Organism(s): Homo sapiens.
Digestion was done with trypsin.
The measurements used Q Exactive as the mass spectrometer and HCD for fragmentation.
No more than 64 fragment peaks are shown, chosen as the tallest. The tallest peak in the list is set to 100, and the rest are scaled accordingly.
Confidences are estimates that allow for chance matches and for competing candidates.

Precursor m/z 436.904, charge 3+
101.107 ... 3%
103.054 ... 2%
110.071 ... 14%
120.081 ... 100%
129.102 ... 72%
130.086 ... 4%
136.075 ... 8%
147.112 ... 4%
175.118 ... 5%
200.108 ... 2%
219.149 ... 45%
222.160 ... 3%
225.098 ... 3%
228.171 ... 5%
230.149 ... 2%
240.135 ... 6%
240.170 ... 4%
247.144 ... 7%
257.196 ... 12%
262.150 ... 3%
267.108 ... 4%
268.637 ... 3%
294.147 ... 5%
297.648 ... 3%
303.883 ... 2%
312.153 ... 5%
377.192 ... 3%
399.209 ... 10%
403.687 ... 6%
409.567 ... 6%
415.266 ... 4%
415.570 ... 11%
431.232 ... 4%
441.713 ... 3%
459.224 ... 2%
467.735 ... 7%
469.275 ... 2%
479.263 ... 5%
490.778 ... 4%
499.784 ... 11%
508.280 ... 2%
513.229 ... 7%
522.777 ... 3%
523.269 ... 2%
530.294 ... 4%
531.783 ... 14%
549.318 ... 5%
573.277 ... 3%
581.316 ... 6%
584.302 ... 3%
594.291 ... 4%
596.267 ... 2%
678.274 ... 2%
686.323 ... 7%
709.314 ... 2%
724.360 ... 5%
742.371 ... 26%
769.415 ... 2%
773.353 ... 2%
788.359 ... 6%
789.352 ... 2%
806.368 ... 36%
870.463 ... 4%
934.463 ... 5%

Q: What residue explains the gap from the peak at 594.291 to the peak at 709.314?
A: Difference 115.023, in line with aspartate (D) (residue mass 115.027).

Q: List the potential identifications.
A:
1) FVKKPDDGKM(ox)K - 99%

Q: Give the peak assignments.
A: 147.112 [y1], 294.147 [y2], 479.263 [y4], 240.135 [y4^2], 594.291 [y5], 297.648 [y5^2], 709.314 [y6], 806.368 [y7], 403.687 [y7^2], 934.463 [y8], 467.735 [y8^2], 531.783 [y9^2], 581.316 [y10^2], 247.144 [b2], 508.280 [b9^2], 129.102 [y1-18], 130.086 [y1-17], 230.149 [y2-64], 415.266 [y4-64], 530.294 [y5-64], 742.371 [y7-64], 788.359 [y7-18], 870.463 [y8-64], 459.224 [y8-17^2], 499.784 [y9-64^2], 522.777 [y9-18^2], 523.269 [y9-17^2], 549.318 [y10-64^2], 219.149 [a2], 415.570 [p-64^3], 228.171 [internal-VK], 257.196 [internal-KK], 469.275 [internal-KKPD], 513.229 [internal-PDDGK], 101.107 [Imm-K], 120.081 [Imm-F]

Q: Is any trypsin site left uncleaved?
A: Yes, 2; the enzyme did not cut after K3 and K9.

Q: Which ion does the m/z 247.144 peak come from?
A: m/z 247.144, ion b2, the first 2 residues (FV), charge 1+.